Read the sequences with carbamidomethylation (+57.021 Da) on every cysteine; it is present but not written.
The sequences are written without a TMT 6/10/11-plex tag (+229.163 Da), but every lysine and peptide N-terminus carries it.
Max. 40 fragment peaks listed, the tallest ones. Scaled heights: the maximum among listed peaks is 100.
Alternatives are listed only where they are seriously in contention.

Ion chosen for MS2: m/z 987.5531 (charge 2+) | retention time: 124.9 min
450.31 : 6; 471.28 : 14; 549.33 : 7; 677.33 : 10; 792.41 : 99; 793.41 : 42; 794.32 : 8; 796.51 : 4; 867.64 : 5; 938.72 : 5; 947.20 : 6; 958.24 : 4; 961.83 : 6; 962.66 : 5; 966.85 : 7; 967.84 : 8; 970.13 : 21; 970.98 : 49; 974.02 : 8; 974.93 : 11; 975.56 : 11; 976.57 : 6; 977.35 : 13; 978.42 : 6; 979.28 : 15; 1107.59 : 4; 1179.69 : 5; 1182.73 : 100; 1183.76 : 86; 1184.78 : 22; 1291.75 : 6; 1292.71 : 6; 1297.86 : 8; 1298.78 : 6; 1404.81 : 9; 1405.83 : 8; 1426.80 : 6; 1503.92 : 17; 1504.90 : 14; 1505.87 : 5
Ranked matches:
  GYVQDPFAALLVPGAAR: very high
PTMs: only the fixed ones
Chemical formula: C89[13C]4H145N22[15N]O24
Error: -1.1 ppm
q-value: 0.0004
Source protein: tRNA wybutosine-synthesizing protein 4 (LCMT2, O60294)
Protein's organism: Homo sapiens
Annotation:
mz,ion
1182.73,y12
792.41,b5
1183.76,y12 isotope
793.41,b5 isotope
1503.92,b12
1504.90,b12 isotope
471.28,y5
677.33,b4
1404.81,b11
1405.83,b11 isotope
1297.86,y13
549.33,b3
1291.75,b10
450.31,b2
1298.78,y13 isotope
1292.71,b10 isotope
867.64,y9
938.72,y10
796.51,y8
1107.59,b8

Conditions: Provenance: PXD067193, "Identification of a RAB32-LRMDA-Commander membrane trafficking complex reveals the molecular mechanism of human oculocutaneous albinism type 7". Species: Homo sapiens. Protease used: trypsin. Fragment ions were generated by CID. Fragment masses are of low resolution, good to about 0.5 m/z.